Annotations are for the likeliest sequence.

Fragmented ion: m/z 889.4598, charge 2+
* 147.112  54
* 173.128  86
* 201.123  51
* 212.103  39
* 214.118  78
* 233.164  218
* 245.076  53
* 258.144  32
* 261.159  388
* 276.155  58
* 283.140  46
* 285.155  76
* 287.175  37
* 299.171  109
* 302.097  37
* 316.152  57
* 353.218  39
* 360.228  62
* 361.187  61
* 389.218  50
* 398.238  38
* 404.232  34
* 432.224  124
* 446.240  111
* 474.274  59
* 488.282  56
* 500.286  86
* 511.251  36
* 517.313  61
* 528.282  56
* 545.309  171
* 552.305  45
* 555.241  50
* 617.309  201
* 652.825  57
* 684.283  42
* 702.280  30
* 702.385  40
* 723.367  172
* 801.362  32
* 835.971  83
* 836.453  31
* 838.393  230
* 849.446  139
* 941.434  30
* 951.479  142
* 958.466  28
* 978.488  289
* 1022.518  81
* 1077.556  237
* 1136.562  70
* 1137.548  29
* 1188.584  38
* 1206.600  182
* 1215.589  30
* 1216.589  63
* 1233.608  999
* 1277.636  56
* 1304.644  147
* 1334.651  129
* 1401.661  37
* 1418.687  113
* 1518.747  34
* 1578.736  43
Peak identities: y1 +K = 147.112 | y2 +E = 276.155 | y4 +YI = 552.305 | y6 +GN = 723.367 | y7 +D = 838.393 | y8 +I = 951.479 | y9 +A = 1022.518 | y10 +N = 1136.562 | y11 +P = 1233.608 | y11++ = 617.309 | y12 +A = 1304.644 | y12++ = 652.825 | y13 +N = 1418.687 | b2 +LF = 261.159 | b3 +V = 360.228 | b4 +N = 474.274 | b5 +A = 545.309 | y2-H2O = 258.144 | y11-H2O = 1215.589 | y11-NH3 = 1216.589 | y13-NH3 = 1401.661 | b5-NH3 = 528.282 | a2 = 233.164 | a5 = 517.313 | int(PN) = 212.103 | int(VN) = 214.118 | int(NAP) = 283.140 | int(VNA) = 285.155 | int(NAI) = 299.171 | int(FVN) = 361.187 | int(FVNA) = 432.224 | int(PNAID) = 511.251
Candidate: LFVNAPNAIDGNYIEK (0.99)
Calculated mass: 1776.9046 Da | Precursor mass error: +0.2 ppm | Cleavages seen: 12 of 15 | Protein: Acetyl-CoA carboxylase carboxyltransferase component (ABID13_002804, A0A3E2VK74) | Position in protein: 164-179 | Neutral mass: 1776.905 Da | Stretches of unproven order: L1-F2, G11-N12, Y13-I14
Apparently also in the isolation window: SLDEGAEVEFDVVNGAK (2+), giving b2 = 201.123 | b3 = 316.152 | y5 = 488.282 | b8 = 801.362 | y8 = 849.446 | y9 = 978.488 | y10 = 1077.556 | y11 = 1206.600 | y12 = 1277.636 | y13 = 1334.651 | y15 = 1578.736

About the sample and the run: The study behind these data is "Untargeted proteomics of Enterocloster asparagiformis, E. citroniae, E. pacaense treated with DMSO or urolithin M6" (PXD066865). The sample: material: cell lysate; treatment: vehicle (DMSO); time: 4 h. Protease used: trypsin. Recorded on Orbitrap Fusion.